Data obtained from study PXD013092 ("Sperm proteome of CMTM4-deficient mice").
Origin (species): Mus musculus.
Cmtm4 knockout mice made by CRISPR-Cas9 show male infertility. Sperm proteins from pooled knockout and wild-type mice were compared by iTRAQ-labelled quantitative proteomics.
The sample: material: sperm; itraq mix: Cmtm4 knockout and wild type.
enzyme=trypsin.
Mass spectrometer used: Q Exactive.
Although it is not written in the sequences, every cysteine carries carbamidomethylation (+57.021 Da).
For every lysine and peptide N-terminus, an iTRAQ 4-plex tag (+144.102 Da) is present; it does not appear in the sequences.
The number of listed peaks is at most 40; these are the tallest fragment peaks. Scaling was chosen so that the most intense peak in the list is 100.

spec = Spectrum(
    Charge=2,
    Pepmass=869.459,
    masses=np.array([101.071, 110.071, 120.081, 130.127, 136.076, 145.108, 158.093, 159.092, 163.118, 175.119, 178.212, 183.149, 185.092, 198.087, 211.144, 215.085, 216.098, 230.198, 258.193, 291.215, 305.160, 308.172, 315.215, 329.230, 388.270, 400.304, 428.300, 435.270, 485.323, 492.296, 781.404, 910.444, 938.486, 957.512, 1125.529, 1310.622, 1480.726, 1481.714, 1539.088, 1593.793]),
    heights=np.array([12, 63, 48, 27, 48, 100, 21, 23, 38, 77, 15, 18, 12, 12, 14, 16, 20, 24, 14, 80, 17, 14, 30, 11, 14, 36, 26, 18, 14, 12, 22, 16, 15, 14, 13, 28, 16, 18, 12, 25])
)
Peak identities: Q immonium (101.071), F immonium (120.081), intact tag (145.108), y1-NH3 (158.093), y1 (175.119), internal QS-H2O (198.087), internal QS (216.098), a1 (230.198), b1 (258.193), y2-NH3 (305.160), b2 (315.215), a3 (400.304), b3 (428.300), y3 (435.270), b4 (485.323), y6 (781.404), y7 (910.444), b8 (957.512), y9 (1125.529), y11 (1310.622), y13 (1480.726)
Leading candidate: LGIGQSQEMNTLFR (prob. 0.99)
Elemental formula: C72[13C]3H124N21[15N]O23S
Monoisotopic mass: 1736.9001 Da
Matched intensity: 55%
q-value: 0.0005
Residues the ladder does not order: S6-Q7, M9-T11, L12-F13